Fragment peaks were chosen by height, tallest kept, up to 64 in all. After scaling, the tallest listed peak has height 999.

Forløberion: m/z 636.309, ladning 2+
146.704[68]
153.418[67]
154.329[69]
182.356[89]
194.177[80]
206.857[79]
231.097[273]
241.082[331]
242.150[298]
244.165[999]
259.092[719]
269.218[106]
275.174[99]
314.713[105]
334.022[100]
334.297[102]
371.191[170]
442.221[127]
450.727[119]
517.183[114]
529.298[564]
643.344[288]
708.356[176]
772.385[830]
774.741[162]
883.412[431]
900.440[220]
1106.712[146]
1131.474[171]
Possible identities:
- EELQENPSTPK - near certain
Modified residues: none | Formula: C53H86N14O22 | Calculated mass: 1270.6041 Da | Explained intensity: 74% | Backbone bonds with an ion: 6 of 10 | Source protein: Serine/threonine-protein kinase TAO2 (Taok2, Q6ZQ29) | Residues: 603-613 | Organism: Mus musculus | Precursor neutral mass: 1270.603 Da
Fragment annotation: {"y2": 244.165, "y5": 529.298, "y6": 643.344, "y7": 772.385, "y8": 900.440, "y8++": 450.727, "b2": 259.092, "y8-NH3": 883.412, "b2-H2O": 241.082, "a2": 231.097, "internal-LQ": 242.150, "internal-ELQ": 371.191}

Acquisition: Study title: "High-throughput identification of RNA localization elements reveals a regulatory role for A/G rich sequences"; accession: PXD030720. Origin (species): Mus musculus. Experimental condition: material: RNA pull-down eluate from differentiated neuronal cell lysate; extract: desthiobiotinylated RNA affinity purification. Protein cleavage by trypsin. For these measurements the instrument was Q Exactive HF. The peak lists were processed by MaxQuant, which moves fragments of known charge to their 1+ m/z.